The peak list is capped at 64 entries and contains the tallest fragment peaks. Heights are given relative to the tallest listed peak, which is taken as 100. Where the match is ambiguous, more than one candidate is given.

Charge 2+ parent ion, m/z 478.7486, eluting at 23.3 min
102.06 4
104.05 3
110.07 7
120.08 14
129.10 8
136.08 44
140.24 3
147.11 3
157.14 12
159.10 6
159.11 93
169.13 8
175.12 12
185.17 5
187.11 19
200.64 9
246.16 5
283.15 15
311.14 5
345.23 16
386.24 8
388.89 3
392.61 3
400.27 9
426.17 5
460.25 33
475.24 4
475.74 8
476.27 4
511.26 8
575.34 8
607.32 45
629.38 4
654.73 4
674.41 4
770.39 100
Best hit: SVYFDVAR (confidence 99%)
Modified residues: none
Molecular formula: C44H65N11O13
Precursor mass error: +6.6 ppm
Explained intensity: 75%
Bonds covered: 6 of 7
Source protein: cysteine synthase (C3Y92_06805, A0A4P6HZV0)
Residues: 440-447
Measured neutral mass: 955.483 Da
Order not fixed by the main ion series: S1-V2
Peak identities: 120.08 (imm F), 136.08 (imm Y), 159.11 (a2), 175.12 (y1), 187.11 (b2), 246.16 (y2), 283.15 (int. YF-CO), 311.14 (int. YF), 345.23 (y3), 426.17 (int. YFD), 460.25 (y4), 607.32 (y5), 770.39 (y6)

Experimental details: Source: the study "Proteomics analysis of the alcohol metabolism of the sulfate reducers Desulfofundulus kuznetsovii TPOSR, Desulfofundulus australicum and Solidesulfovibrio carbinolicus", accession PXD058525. Sample details: material: cells; genotype: wild type; treatment: electron donor: ethanol; dose: 20 mM; medium: sulfate basal medium with cobalt and vitamin B12; time: mid-exponential phase. Digestion protease: trypsin. Acquisition: HCD on Orbitrap Exploris 480.